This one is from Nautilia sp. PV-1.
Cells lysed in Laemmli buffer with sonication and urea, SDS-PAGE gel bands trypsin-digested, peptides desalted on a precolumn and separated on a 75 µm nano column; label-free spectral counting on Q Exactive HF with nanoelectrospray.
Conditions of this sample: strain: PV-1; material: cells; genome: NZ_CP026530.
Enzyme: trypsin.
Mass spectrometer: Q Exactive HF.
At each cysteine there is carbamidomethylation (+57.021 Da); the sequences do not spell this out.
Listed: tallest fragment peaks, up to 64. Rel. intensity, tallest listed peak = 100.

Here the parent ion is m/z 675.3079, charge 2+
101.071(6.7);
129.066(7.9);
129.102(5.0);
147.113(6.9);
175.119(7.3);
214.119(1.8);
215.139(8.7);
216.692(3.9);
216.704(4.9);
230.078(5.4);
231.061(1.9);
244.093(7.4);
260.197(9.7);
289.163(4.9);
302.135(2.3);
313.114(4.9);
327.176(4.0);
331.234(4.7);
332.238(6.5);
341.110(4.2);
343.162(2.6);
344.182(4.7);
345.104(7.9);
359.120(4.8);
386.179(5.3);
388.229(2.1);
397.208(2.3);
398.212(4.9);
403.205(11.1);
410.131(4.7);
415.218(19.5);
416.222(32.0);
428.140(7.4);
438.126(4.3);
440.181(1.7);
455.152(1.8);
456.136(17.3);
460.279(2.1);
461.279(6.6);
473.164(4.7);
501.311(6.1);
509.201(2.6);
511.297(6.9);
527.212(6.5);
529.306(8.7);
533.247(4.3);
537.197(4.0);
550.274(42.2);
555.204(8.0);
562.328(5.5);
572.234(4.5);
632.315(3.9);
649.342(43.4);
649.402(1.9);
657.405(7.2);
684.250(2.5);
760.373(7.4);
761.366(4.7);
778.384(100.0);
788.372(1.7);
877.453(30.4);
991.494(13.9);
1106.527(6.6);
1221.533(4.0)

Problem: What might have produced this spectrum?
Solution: GADDNVEVFNNR (confidence 99%)

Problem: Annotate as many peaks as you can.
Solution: {"101.071": "a2", "129.066": "b2", "175.119": "y1", "214.119": "internal-NV", "230.078": "internal-DN", "231.061": "internal-DD", "244.093": "b3", "289.163": "y2", "341.110": "b4-18", "343.162": "internal-NVE", "345.104": "internal-DDN", "359.120": "b4", "386.179": "y3-17", "403.205": "y3", "455.152": "b5-18", "456.136": "b5-17", "473.164": "b5", "533.247": "y4-17", "550.274": "y4", "555.204": "b6-17", "572.234": "b6", "632.315": "y5-17", "649.342": "y5", "684.250": "b7-17", "760.373": "y6-18", "761.366": "y6-17", "778.384": "y6", "877.453": "y7", "991.494": "y8", "1106.527": "y9"}

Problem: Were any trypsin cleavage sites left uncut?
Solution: None present.